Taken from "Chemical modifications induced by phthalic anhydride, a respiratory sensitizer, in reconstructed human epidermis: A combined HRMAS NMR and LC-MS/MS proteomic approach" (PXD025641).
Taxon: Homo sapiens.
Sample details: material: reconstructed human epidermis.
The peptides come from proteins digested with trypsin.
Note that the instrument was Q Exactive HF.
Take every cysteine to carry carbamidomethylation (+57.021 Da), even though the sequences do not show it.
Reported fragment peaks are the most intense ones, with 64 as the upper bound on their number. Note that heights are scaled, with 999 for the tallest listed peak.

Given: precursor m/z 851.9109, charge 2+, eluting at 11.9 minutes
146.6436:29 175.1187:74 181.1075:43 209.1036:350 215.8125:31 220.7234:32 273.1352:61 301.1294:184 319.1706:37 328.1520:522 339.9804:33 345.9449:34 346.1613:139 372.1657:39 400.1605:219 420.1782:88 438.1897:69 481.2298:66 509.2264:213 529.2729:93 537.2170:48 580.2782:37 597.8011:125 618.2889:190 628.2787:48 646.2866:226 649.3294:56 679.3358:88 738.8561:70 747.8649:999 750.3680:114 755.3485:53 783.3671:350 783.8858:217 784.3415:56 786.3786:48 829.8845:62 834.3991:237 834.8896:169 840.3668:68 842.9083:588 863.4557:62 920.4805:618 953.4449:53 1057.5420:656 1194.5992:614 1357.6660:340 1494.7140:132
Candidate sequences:
#1 HAHYHHGLTTQTGSR (99%)
Modified residues: none | Elemental formula: C72H107N27O22 | Theoretical neutral mass: 1701.8084 Da | Matched intensity: 80% | Bond coverage: 10 of 14 | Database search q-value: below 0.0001 | From protein: Filaggrin-2 (FLG2, Q5D862) | Position in protein: 1705-1719 | Neutral mass: 1701.807 Da | Order not shown by the fragments: H1-A2, T10-T12, G13-S14
Annotation:
175.1187,y1
319.1706,y3
649.3294,y6
750.3680,y7
863.4557,y8
920.4805,y9
1057.5420,y10
529.2729,y10(2+)
1194.5992,y11
597.8011,y11(2+)
1357.6660,y12
679.3358,y12(2+)
1494.7140,y13
747.8649,y13(2+)
209.1036,b2
346.1613,b3
509.2264,b4
646.2866,b5
840.3668,b7
953.4449,b8
738.8561,y13-H2O(2+)
328.1520,b3-H2O
628.2787,b5-H2O
181.1075,a2
481.2298,a4
618.2889,a5
842.9083,p-H2O(2+)
273.1352,int HY-CO
301.1294,int HY
372.1657,int AHY
438.1897,int HYH